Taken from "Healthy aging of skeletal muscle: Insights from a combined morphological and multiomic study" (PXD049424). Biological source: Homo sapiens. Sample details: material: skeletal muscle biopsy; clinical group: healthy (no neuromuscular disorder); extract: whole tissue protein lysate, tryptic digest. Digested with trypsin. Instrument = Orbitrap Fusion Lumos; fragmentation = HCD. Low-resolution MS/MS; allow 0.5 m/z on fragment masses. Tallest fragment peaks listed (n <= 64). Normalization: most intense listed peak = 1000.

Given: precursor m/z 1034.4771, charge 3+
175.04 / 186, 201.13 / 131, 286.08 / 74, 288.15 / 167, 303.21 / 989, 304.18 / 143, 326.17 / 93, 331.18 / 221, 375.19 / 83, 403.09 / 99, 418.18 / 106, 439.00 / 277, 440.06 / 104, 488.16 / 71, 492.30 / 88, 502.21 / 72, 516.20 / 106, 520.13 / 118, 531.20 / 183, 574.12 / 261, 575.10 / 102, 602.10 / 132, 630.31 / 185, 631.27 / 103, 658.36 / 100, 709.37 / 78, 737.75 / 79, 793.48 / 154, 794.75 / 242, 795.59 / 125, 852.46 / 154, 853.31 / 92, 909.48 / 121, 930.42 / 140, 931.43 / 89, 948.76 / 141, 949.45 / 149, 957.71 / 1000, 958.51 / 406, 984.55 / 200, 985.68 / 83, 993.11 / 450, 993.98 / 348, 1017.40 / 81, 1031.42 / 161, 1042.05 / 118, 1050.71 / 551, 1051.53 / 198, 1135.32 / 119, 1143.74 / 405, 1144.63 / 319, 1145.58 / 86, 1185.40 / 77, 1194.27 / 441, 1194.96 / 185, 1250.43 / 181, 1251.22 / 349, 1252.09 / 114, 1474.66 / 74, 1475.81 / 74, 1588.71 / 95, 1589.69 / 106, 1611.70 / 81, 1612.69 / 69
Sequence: AESC[Trioxidation]YLTWDAPLDNGGSEITHYVIDKR, probability 90%
Mods: trioxidation on C4; Molecular formula: C134H201N35O48S; Monoisotopic mass: 3100.4084 Da; Protein's organism: Homo sapiens; Measured neutral mass: 3100.409 Da; Order not fixed by the main ion series: A1-E2, P11-L12, G16-I19
Ion assignments:
y1: 175.04
b2: 201.13
y2-NH3: 286.08
b3: 288.15
y2: 303.21
y3: 418.18
b4: 439.00
b4+i: 440.06
y13^3: 492.30
y8^2: 516.20
y4: 531.20
a5: 574.12
b5: 602.10
y5: 630.31
y12^2: 709.37
y13^2: 737.75
y6: 793.48
y14^2: 794.75
y15^2: 852.46
y7: 930.42
y7+i: 931.43
y17^2: 957.71
y18^2: 993.11
y8: 1031.42
y19^2: 1050.71
y20^2: 1143.74
y21^2: 1194.27
y22^2: 1250.43
y13: 1474.66
y13+i: 1475.81
y14: 1588.71
y14+i: 1589.69